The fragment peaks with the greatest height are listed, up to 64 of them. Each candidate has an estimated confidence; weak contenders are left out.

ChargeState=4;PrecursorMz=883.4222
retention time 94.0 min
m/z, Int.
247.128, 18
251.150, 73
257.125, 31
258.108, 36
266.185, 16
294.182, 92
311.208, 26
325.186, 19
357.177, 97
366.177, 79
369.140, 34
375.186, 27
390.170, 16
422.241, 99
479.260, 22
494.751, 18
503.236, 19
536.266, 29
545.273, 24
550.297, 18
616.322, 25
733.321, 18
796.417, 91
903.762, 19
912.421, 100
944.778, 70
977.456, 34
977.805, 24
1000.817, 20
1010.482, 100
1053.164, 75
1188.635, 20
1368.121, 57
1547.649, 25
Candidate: LHDLHGDSITVGADGEKVDRPDDYEPPVQQEV
Chance of being right: 90%
Mods: none
Precursor mass error: -0.0 ppm
Backbone bonds with an ion: 10 of 31
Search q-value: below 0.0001
Protein match: Small ribosomal subunit protein eS1 (rps-3A, P48154)
Neutral mass: 3529.660 Da
Order not fixed by the main ion series: L1-H2, G6-I9, V11-E25, P27-Q29, E31-V32
Assignments: 247.128: y2, 251.150: b2, 257.125: int(QQ), 258.108: int(QE), 294.182: int(PPV), 325.186: int(PVQ), 357.177: y3-H2O, 366.177: b3, 375.186: y3, 422.241: int(PPVQ), 479.260: b4, 494.751: b9++, 503.236: int(HDLH), 536.266: b10-H2O++, 545.273: b10++, 550.297: int(PPVQQ), 616.322: b5, 796.417: y7, 912.421: b25+++, 944.778: b26+++, 1368.121: b25++

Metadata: The sample was prepared from Caenorhabditis elegans. Protease: trypsin. MS2 spectra: HCD, acquired on Q Exactive HF.